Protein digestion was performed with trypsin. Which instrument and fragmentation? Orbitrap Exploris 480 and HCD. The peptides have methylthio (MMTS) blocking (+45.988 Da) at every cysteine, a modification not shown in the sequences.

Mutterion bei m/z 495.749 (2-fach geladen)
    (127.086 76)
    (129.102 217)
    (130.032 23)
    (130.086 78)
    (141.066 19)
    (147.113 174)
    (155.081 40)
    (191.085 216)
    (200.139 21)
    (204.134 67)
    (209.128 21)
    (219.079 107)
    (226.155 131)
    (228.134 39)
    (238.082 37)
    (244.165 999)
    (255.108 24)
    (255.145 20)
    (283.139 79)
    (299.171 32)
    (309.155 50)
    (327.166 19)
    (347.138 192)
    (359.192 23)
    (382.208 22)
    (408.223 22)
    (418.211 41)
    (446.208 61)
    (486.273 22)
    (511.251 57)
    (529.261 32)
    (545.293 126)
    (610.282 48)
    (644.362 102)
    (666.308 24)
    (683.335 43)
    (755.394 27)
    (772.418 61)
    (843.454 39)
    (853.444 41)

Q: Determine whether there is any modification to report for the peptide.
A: Yes. Present: oxidation on M1.

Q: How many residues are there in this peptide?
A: 9 residues in total.

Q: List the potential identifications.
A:
1) M[+15.9949]AQVVSDPK 99%

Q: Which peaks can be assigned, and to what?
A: 147.113 = y1; 244.165 = y2; 359.192 = y3; 545.293 = y5; 644.362 = y6; 772.418 = y7; 843.454 = y8; 219.079 = b2; 347.138 = b3; 446.208 = b4; 129.102 = y1-H2O; 130.086 = y1-NH3; 226.155 = y2-H2O; 755.394 = y7-NH3; 155.081 = b2-CH4SO; 283.139 = b3-CH4SO; 382.208 = b4-CH4SO; 683.335 = b7-CH4SO; 191.085 = a2; 418.211 = a4; 200.139 = QV-CO internal; 228.134 = QV internal; 299.171 = AQV internal